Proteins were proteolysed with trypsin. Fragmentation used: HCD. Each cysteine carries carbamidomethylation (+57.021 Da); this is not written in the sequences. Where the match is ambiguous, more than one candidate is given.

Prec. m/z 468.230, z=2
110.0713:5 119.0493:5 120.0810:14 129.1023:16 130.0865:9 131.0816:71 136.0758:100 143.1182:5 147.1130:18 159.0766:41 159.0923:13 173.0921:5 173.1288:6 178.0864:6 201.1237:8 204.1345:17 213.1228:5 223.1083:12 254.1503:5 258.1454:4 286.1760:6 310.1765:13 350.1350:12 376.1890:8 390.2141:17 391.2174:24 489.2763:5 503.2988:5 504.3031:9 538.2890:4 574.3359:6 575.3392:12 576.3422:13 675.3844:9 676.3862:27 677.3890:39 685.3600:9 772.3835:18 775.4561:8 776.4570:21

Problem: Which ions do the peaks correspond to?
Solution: 147.11 y1 | 310.18 y2 | 538.29 y4 | 685.36 y5 | 772.38 y6 | 129.10 y1-H2O | 130.09 y1-NH3 | 223.11 a2 | 350.14 internal SFD | 376.19 internal FDL | 120.08 F immonium | 136.08 Y immonium

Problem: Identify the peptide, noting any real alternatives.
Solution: YSFDLYK, confident, 99%

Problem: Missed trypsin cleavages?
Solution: Missed cleavages: none.

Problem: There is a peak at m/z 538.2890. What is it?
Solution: m/z 538.2890 is identified as y4, representing the last 4 residues (DLYK), charge 1+.